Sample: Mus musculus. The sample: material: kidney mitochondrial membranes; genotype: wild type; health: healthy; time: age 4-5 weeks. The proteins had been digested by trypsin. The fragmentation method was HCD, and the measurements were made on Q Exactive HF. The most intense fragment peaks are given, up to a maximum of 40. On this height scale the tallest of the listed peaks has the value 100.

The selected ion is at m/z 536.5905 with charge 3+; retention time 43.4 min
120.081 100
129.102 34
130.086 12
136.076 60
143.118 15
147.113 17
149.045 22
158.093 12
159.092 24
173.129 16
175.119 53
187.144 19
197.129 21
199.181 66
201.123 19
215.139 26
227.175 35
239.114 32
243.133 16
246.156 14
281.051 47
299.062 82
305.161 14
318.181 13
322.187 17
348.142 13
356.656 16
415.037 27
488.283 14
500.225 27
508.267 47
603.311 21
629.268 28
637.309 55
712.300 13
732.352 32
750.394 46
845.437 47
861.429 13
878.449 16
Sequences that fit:
1. HTFNETQIEWFR (0.99)
Formula: C74H102N20O21; Calculated monoisotopic mass: 1606.7528 Da; Protein's organism: Mus musculus; Order not shown by the fragments: H1-T2, F3-N4
Annotated peaks:
120.08 → immonium F
158.09 → y1-17
159.09 → immonium W
175.12 → y1
215.14 → IE-28 internal
239.11 → b2
243.13 → IE internal
305.16 → y2-17
322.19 → y2
356.66 → b6-18^2+
500.23 → b4
508.27 → y3
629.27 → b5
637.31 → y4
712.30 → b6-18
750.39 → y5
861.43 → y6-17
878.45 → y6